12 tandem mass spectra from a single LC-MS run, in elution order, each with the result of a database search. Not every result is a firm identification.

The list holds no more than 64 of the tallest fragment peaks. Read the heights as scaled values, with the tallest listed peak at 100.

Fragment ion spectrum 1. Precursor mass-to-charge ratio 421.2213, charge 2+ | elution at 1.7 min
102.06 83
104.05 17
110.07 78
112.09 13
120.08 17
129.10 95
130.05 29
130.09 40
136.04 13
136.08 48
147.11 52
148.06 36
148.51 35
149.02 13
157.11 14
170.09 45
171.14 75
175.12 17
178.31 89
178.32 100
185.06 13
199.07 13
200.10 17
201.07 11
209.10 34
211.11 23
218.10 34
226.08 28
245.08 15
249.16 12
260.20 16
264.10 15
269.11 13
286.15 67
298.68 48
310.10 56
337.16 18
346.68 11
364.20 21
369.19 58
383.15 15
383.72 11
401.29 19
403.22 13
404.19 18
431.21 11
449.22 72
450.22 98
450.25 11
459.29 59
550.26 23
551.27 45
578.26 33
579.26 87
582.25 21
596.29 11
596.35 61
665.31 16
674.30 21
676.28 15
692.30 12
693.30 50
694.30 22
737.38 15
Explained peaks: y1 +K at 147.11; y2 +I at 260.20; y4 +AQ at 459.29; y5 +H at 596.35; y5++ at 298.68; y6++ +M at 364.20; b3 +NMH at 383.15; b5 +AQ at 582.25; y1-H2O at 129.10; y1-NH3 at 130.09; a2 at 218.10; HAQ internal at 337.16; HAQI internal at 450.25; M immonium at 104.05; H immonium at 110.07
Suggested sequence: NMHAQIK
Estimated probability: 0.95
Next best: none
Precursor error: +0.5 ppm
Matched intensity: 27%
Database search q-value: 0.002
Protein's organism: Homo sapiens
Precursor neutral mass: 840.428 Da
Specificity: one end was not made by the enzyme

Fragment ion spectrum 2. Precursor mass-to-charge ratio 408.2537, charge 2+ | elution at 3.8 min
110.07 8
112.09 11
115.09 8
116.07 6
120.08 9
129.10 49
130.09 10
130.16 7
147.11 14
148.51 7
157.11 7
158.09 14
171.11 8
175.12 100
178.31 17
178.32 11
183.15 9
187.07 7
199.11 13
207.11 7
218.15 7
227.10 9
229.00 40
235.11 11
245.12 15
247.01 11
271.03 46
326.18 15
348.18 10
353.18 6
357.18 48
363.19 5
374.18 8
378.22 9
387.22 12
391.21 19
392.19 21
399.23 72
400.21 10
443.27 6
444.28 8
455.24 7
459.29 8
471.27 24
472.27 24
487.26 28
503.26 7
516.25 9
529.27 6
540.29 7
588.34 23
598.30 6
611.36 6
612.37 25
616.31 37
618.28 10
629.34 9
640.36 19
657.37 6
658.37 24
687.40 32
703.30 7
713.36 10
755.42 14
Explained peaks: y1 +K at 147.11; y2 +A at 218.15; y4 +LQ at 459.29; y5 +E at 588.34; y6 +V at 687.40; y1-H2O at 129.10; y1-NH3 at 130.09
Suggested sequence: KVELQAK
Estimated probability: 0.85
Next best: other - 0.15
Precursor error: +2.0 ppm
Matched intensity: 14%
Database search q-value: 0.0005
Precursor neutral mass: 814.493 Da
Specificity: one end was not made by the enzyme

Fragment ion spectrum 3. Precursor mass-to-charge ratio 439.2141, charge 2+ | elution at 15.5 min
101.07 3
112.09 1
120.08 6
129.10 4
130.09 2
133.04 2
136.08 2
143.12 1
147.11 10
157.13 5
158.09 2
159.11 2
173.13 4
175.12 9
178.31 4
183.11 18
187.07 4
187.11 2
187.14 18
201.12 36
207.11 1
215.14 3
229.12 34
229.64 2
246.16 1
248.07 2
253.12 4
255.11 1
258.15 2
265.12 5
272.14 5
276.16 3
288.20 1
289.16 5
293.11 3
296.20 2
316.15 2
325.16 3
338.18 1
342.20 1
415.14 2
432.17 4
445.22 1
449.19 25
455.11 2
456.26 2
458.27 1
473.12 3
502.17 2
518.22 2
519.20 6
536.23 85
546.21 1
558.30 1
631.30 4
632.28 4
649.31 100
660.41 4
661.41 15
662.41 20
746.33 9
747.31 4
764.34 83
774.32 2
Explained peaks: y1 +R at 175.12; y2 +N at 289.16; y3 +C(cam) at 449.19; y4 +S at 536.23; y5 +L at 649.31; y5++ at 325.16; y6 +D at 764.34; b2 +LD at 229.12; b3 +L at 342.20; y1-NH3 at 158.09; y2-NH3 at 272.14; y3-NH3 at 432.17; y4-H2O at 518.22; y4-NH3 at 519.20; y5-H2O at 631.30; y5-NH3 at 632.28; y5-H2O++ at 316.15; y6-H2O at 746.33; y6-NH3 at 747.31; a2 at 201.12; SC(cam) internal at 248.07; R-NH3 immonium at 112.09; C(cam) immonium at 133.04
Suggested sequence: LDLSC(cam)NR
Estimated probability: 0.99
Next best: none
Precursor error: +1.5 ppm
Matched intensity: 72%
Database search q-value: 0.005
Protein's organism: Homo sapiens
Precursor neutral mass: 876.414 Da
Specificity: one end was not made by the enzyme

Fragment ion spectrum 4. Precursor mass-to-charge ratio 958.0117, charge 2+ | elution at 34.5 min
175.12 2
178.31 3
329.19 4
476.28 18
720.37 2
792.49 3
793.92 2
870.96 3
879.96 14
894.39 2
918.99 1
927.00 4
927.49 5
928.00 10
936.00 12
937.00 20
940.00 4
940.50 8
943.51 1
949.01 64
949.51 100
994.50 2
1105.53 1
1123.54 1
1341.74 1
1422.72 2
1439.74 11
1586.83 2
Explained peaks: y1 +R at 175.12; y4 +STI at 476.28; y8 at 994.50; y9 +E at 1123.54; y13 at 1586.83; y13++ at 793.92; b3 +TAR at 329.19; b7 at 792.49; b12 at 1439.74; b12++ at 720.37; b15++ +STI at 870.96; y9-H2O at 1105.53; b12-NH3 at 1422.72; precursor-H2O++ at 949.01; precursor-NH3++ at 949.51
Suggested sequence: TARPPLREQQFN(deam)STIR
Estimated probability: 0.90
Next best: none
Precursor error: +0.9 ppm
Matched intensity: 72%
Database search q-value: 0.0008
Precursor neutral mass: 1914.009 Da

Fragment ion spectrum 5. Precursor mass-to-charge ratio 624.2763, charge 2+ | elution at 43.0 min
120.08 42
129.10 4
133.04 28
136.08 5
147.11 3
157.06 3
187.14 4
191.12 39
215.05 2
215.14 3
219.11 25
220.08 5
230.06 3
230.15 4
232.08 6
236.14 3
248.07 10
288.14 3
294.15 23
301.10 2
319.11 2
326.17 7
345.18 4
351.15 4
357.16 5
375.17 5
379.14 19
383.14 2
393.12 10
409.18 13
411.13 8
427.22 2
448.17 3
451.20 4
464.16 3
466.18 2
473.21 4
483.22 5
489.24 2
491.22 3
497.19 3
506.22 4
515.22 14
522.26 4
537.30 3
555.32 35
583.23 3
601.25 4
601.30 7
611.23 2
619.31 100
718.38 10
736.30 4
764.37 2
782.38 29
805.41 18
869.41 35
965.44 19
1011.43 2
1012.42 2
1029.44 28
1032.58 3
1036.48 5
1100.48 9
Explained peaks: y1 +K at 147.11; y2 +M(ox) at 294.15; y3 +D at 409.18; y4 +L at 522.26; y5 +P at 619.31; y6 +Y at 782.38; y7 +S at 869.41; y8 +C(cam) at 1029.44; y8++ at 515.22; y9 +A at 1100.48; b2 +FA at 219.11; b3 +C(cam) at 379.14; b4 +S at 466.18; y1-H2O at 129.10; y2-CH4SO at 230.15; y3-CH4SO at 345.18; y5-CH4SO at 555.32; y5-H2O at 601.30; y6-CH4SO at 718.38; y6-H2O at 764.37; y7-CH4SO at 805.41; y8-CH4SO at 965.44; y8-H2O at 1011.43; y8-NH3 at 1012.42; y8-CH4SO++ at 483.22; y8-H2O++ at 506.22; y9-CH4SO at 1036.48; b4-H2O at 448.17; b5-H2O at 611.23; a2 at 191.12; a3 at 351.15; C(cam)S-CO internal at 220.08; C(cam)S-H2O internal at 230.06; AC(cam) internal at 232.08; C(cam)S internal at 248.07; AC(cam)S-H2O internal at 301.10; AC(cam)S internal at 319.11; PLD internal at 326.17; C(cam)SY-H2O internal at 393.12; C(cam)SY internal at 411.13; PLDM(ox) internal at 473.21; YPLD internal at 489.24; F immonium at 120.08; C(cam) immonium at 133.04; Y immonium at 136.08
Suggested sequence: FAC(cam)SYPLDM(ox)K
Estimated probability: 0.99
Next best: none
Precursor error: +1.5 ppm
Matched intensity: 91%
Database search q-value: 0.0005
Protein's organism: Homo sapiens
Precursor neutral mass: 1246.538 Da
Specificity: one end was not made by the enzyme

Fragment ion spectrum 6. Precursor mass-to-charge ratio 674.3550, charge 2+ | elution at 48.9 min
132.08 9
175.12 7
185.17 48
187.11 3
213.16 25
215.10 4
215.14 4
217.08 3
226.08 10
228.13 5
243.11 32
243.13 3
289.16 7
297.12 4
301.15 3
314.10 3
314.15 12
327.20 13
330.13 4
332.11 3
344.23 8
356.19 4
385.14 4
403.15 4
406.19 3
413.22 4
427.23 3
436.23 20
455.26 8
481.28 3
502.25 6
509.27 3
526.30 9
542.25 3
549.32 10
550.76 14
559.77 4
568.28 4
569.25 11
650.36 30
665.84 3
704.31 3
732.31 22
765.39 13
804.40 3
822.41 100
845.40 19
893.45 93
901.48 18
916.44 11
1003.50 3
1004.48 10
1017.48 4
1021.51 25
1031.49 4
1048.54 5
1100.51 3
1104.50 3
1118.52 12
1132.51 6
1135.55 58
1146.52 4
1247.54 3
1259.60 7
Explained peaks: y1 +R at 175.12; y2 +N at 289.16; y3 +F at 436.23; y4 +I at 549.32; y5 +T at 650.36; y6 +D at 765.39; y7 +G at 822.41; y8 +A at 893.45; y9 +Q at 1021.51; y10 +N at 1135.55; y10++ at 568.28; b2 +VI at 213.16; b3 +N at 327.20; b4 +Q at 455.26; b5 +A at 526.30; y7-H2O at 804.40; y9-H2O at 1003.50; y9-NH3 at 1004.48; y9-H2O++ at 502.25; y10-NH3 at 1118.52; y10-NH3++ at 559.77; b5-NH3 at 509.27; a2 at 185.17; precursor-NH3++ at 665.84; TI internal at 215.14; DT internal at 217.08; IN internal at 228.13; NQ internal at 243.11; NQA internal at 314.15; INQ internal at 356.19; INQA internal at 427.23
Suggested sequence: VINQAGDTIFNR
Estimated probability: 0.99
Next best: none
Precursor error: +0.9 ppm
Matched intensity: 73%
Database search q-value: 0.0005
Protein's organism: Homo sapiens
Precursor neutral mass: 1346.695 Da
Specificity: one end was not made by the enzyme

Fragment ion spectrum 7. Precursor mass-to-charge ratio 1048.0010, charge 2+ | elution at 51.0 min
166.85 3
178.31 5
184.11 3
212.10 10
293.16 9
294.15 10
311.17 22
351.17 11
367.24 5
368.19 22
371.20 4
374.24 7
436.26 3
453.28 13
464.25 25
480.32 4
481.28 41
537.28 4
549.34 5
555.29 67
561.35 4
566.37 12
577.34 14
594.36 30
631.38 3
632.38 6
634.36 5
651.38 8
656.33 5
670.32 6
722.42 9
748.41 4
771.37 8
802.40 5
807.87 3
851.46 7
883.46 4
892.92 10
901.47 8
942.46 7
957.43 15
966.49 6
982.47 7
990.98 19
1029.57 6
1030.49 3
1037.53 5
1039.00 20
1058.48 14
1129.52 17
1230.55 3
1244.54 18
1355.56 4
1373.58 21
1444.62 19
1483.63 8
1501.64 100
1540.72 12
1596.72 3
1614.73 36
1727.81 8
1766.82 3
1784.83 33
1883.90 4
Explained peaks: y3 +HSK at 371.20; y5 +PS at 555.29; y6 +D at 670.32; y7 +T at 771.37; y9 +GE at 957.43; y10 +T at 1058.48; y11 +A at 1129.52; y12 +N(deam) at 1244.54; y13 +E at 1373.58; y14 +A at 1444.62; y15 +G at 1501.64; y16 +I at 1614.73; y16++ at 807.87; y17 +L at 1727.81; y18 +G at 1784.83; y18++ at 892.92; y19 +V at 1883.90; y19++ at 942.46; y20++ +P at 990.98; b2 +NP at 212.10; b3 +V at 311.17; b4 +G at 368.19; b5 +L at 481.28; b6 +I at 594.36; b7 +G at 651.38; b8 +A at 722.42; b9 +E at 851.46; b10 +N(deam) at 966.49; b11 +A at 1037.53; b16 at 1540.72; y5-H2O at 537.28; y13-H2O at 1355.56; y15-H2O at 1483.63; y16-H2O at 1596.72; y18-H2O at 1766.82; y20-NH3++ at 982.47; b3-H2O at 293.16; b3-NH3 at 294.15; b4-NH3 at 351.17; b5-NH3 at 464.25; b6-NH3 at 577.34; b7-NH3 at 634.36; a2 at 184.11; a5 at 453.28; a6 at 566.37; precursor-H2O++ at 1039.00; PVGL internal at 367.24; PVGLI internal at 480.32
Suggested sequence: NPVGLIGAEN(deam)ATGETDPSHSK
Estimated probability: 0.99
Next best: none
Precursor error: +0.4 ppm
Matched intensity: 91%
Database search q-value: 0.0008
Protein's organism: Homo sapiens
Precursor neutral mass: 2093.987 Da

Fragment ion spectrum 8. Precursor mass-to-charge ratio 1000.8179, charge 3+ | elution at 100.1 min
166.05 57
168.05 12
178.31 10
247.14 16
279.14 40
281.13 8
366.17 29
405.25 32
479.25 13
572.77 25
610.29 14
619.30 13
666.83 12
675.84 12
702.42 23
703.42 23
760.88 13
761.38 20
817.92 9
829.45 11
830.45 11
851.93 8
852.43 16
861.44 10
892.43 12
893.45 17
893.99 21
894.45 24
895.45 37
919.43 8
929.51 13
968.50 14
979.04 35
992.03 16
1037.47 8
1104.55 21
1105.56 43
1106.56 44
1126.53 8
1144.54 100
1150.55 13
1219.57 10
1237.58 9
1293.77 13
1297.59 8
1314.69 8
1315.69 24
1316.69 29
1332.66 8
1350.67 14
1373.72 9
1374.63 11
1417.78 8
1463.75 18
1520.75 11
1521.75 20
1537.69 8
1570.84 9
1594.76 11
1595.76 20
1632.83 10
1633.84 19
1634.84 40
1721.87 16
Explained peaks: y9 at 919.43; y12 +PGA at 1144.54; y12++ at 572.77; y14 +TE at 1374.63; y15 +Y at 1537.69; b10 at 1037.47; b11 +I at 1150.55; b12 +S at 1237.58; b12++ at 619.30; b13 +L at 1350.67; b13++ at 675.84; b14 +L at 1463.75; y12-H2O at 1126.53; b12-H2O at 1219.57; b12-H2O++ at 610.29; b13-H2O at 1332.66; b13-H2O++ at 666.83
Suggested sequence: LSGVQDGHQDISLLYTEPGAGQTHTAASF
Estimated probability: 0.90
Next best: none
Precursor error: +1.9 ppm
Matched intensity: 24%
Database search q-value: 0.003
Protein's organism: Homo sapiens
Precursor neutral mass: 2999.432 Da
Specificity: one end was not made by the enzyme

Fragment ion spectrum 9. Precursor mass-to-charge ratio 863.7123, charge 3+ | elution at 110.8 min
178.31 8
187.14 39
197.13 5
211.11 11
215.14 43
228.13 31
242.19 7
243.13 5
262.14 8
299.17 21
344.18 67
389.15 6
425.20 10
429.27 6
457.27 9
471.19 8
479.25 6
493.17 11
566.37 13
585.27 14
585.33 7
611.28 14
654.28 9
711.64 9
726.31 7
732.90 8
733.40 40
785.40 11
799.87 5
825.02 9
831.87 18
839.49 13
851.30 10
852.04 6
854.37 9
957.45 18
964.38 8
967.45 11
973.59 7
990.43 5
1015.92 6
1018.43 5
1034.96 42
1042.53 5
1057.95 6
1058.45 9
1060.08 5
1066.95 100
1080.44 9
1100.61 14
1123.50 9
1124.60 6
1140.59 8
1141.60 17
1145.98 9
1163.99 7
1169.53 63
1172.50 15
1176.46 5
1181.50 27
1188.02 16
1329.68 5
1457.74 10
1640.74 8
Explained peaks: y6 at 785.40; y8 +GD at 957.45; y10 +PD at 1169.53; y10++ at 585.27; b2 +TL at 215.14; b3 +E at 344.18; b4 +I at 457.27; b2-H2O at 197.13; a2 at 187.14; a4 at 429.27; LE internal at 243.13
Suggested sequence: TLEIPGNSDPNMIPDGDFNSYVR with a calcium ion in place of two protons (+37.947 Da); the site is not settled
Estimated probability: 0.40
Next best: other - 0.60
Precursor neutral mass: 2588.115 Da

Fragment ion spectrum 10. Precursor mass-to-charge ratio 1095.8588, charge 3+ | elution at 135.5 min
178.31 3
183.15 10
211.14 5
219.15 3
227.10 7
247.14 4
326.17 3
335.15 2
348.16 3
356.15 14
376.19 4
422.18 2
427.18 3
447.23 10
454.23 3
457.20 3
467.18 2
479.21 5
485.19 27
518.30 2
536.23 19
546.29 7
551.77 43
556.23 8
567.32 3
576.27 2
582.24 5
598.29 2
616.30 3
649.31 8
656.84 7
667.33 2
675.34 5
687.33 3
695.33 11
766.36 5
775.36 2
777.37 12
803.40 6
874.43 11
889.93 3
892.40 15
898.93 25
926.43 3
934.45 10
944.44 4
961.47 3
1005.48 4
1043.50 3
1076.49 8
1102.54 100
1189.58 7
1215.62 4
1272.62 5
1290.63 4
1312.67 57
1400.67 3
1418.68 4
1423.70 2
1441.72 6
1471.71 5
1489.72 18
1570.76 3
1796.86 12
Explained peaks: y2 +C(cam)R at 335.15; y3 +S at 422.18; y4 +G at 479.21; y5 +G at 536.23; y6 +L at 649.31; y7 +Q at 777.37; y8 +D at 892.40; y9 +L at 1005.48; y10 +P at 1102.54; y10++ at 551.77; y11 +I at 1215.62; y12 +P at 1312.67; y12++ at 656.84; y13 +E at 1441.72; y14 +E at 1570.76; y16 +PE at 1796.86; y16++ at 898.93; y17++ +A at 934.45; b2 +VF at 247.14; b3 +E at 376.19; b4 +A at 447.23; b5 +V at 546.29; b6 +E at 675.34; b7 +Q at 803.40; b8 +A at 874.43; b9 +S at 961.47; b10 +N(deam) at 1076.49; b11 +L at 1189.58; b12 +T at 1290.63; b13 +Q at 1418.68; b14 +A at 1489.72; y13-H2O at 1423.70; y16-H2O++ at 889.93; b9-NH3 at 944.44; b12-H2O at 1272.62; b13-H2O at 1400.67; b14-H2O at 1471.71; a2 at 219.15; a5 at 518.30; PI-CO internal at 183.15; PI internal at 211.14; PE internal at 227.10; PLD internal at 326.17; FEA internal at 348.16; PEE internal at 356.15; APEE internal at 427.18; PLDQ internal at 454.23; PEEE internal at 485.19; PLDQL internal at 567.32; PEEEP internal at 582.24; PEEEPI internal at 695.33
Suggested sequence: VFEAVEQASN(deam)LTQAPEEEPIPLDQLGGSC(cam)R
Estimated probability: 0.98
Next best: none
Precursor error: +1.2 ppm
Matched intensity: 93%
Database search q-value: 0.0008
Protein's organism: Homo sapiens
Precursor neutral mass: 3284.555 Da

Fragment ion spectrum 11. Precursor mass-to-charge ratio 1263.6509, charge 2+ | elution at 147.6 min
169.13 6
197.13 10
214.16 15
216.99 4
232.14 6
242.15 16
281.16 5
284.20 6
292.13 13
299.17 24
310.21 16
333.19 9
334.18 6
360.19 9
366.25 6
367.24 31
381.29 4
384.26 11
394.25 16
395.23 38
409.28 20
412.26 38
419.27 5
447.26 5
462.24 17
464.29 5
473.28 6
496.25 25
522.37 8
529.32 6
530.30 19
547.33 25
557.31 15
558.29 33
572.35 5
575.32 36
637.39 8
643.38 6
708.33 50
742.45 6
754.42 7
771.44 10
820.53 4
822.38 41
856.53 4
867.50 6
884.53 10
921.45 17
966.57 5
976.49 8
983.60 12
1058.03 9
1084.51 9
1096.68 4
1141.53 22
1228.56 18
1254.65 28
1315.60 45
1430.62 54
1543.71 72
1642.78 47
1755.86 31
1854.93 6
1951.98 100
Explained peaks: y2 +GR at 232.14; y3 +T at 333.19; y4 +Y at 496.25; y6 +PN(deam) at 708.33; y7 +N at 822.38; y8 +V at 921.45; y9 +Y at 1084.51; y10 +G at 1141.53; y11 +S at 1228.56; y12 +S at 1315.60; y13 +D at 1430.62; y14 +I at 1543.71; y15 +V at 1642.78; y16 +L at 1755.86; y17 +V at 1854.93; y18 +P at 1951.98; y18++ at 976.49; y19++ +Y at 1058.03; b2 +QI at 242.15; b3 +G at 299.17; b4 +L at 412.26; b5 +Y at 575.32; b7 +PV at 771.44; b8 +L at 884.53; b9 +V at 983.60; b10 +I at 1096.68; b3-H2O at 281.16; b4-H2O at 394.25; b4-NH3 at 395.23; b5-H2O at 557.31; b5-NH3 at 558.29; b7-NH3 at 754.42; b8-NH3 at 867.50; b9-NH3 at 966.57; a2 at 214.16; a4 at 384.26; a5 at 547.33; a8 at 856.53; precursor-H2O++ at 1254.65; PV-CO internal at 169.13; PV internal at 197.13; IGL internal at 284.20; PVL internal at 310.21; GLY internal at 334.18; YPV internal at 360.19; PVLV internal at 409.28; IGLY internal at 447.26; LYPV internal at 473.28; PVLVI internal at 522.37; PVLVID internal at 637.39
Suggested sequence: QIGLYPVLVIDSSGYVNPN(deam)YTGR
Estimated probability: 0.98
Next best: none
Precursor error: +2.8 ppm
Matched intensity: 89%
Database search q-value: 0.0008
Protein's organism: Homo sapiens
Precursor neutral mass: 2525.287 Da

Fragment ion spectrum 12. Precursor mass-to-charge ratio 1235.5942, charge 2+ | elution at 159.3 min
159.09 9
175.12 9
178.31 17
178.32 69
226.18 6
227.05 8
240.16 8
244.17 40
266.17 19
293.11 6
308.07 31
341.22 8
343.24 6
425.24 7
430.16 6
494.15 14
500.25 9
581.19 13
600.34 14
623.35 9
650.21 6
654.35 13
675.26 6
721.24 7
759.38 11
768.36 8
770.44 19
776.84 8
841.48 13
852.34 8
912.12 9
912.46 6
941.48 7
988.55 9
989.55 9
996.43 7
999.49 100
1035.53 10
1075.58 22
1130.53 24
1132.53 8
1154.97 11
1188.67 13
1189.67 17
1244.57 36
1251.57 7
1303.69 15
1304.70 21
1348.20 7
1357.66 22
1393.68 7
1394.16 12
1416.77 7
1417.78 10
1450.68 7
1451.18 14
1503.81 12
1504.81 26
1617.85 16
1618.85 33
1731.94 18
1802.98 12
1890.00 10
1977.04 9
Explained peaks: y2 +PK at 244.17; y3 +V at 343.24; y5 +EQ at 600.34; y7 +GL at 770.44; y8 +A at 841.48; y9 +F at 988.55; y10 +S at 1075.58; y11 +L at 1188.67; y12 +N(deam) at 1303.69; y13 +L at 1416.77; y14 +S at 1503.81; y15 +N at 1617.85; b2 +C(cam)M(ox) at 308.07; b3 +W at 494.15; b4 +S at 581.19; b7 +SAL at 852.34; b3-CH4SO at 430.16; b5-H2O at 650.21; b6-CH4SO at 675.26; b6-H2O at 721.24; W immonium at 159.09; y9 13C at 989.55; y11 13C at 1189.67; y12 13C at 1304.70; y13 13C at 1417.78; y14 13C at 1504.81; y15 13C at 1618.85
Suggested sequence: C(cam)M(ox)WSSALNSLN(deam)LSFAGLEQVPK picked at isotope +1
Estimated probability: 0.90
Next best: none
Matched intensity: 42%
Protein's organism: Homo sapiens
Precursor neutral mass: 2469.174 Da (M+1 peak)

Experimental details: Taxonomy: Homo sapiens. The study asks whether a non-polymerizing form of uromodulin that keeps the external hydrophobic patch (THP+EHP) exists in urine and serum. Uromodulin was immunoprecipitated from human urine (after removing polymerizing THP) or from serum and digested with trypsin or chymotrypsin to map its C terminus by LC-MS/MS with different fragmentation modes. The protease used was trypsin. Fragmented by HCD.